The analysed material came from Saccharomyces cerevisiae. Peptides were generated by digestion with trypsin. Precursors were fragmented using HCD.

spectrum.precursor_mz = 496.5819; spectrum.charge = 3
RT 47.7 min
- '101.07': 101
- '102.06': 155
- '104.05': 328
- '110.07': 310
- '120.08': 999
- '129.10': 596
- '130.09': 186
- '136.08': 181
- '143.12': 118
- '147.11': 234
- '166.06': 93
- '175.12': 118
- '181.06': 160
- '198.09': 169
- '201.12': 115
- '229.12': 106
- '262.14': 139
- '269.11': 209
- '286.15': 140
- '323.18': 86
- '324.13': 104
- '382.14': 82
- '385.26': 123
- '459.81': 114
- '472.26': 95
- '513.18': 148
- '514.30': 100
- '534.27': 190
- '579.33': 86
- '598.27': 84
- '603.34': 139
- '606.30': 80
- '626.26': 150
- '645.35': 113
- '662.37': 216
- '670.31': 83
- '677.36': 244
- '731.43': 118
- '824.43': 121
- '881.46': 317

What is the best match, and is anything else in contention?
MHEDIMKDLLDK (0.99)

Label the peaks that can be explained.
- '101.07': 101 ?
- '102.06': 155 imm E
- '104.05': 328 imm M
- '110.07': 310 imm H
- '120.08': 999 ?
- '129.10': 596 y1-H2O
- '130.09': 186 y1-NH3
- '136.08': 181 ?
- '143.12': 118 ?
- '147.11': 234 y1
- '166.06': 93 ?
- '175.12': 118 ?
- '181.06': 160 ?
- '198.09': 169 ?
- '201.12': 115 ?
- '229.12': 106 ?
- '262.14': 139 y2
- '269.11': 209 b2
- '286.15': 140 ?
- '323.18': 86 ?
- '324.13': 104 ?
- '382.14': 82 internal-HED
- '385.26': 123 ?
- '459.81': 114 ?
- '472.26': 95 ?
- '513.18': 148 b4
- '514.30': 100 ?
- '534.27': 190 ?
- '579.33': 86 ?
- '598.27': 84 a5
- '603.34': 139 y5
- '606.30': 80 ?
- '626.26': 150 b5
- '645.35': 113 ?
- '662.37': 216 ?
- '670.31': 83 ?
- '677.36': 244 ?
- '731.43': 118 y6
- '824.43': 121 ?
- '881.46': 317 ?

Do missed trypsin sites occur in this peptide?
1 found, after K7.

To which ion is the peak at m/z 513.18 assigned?
The identity of the m/z 513.18 peak is b4: the first 4 residues (MHED), charge 1+.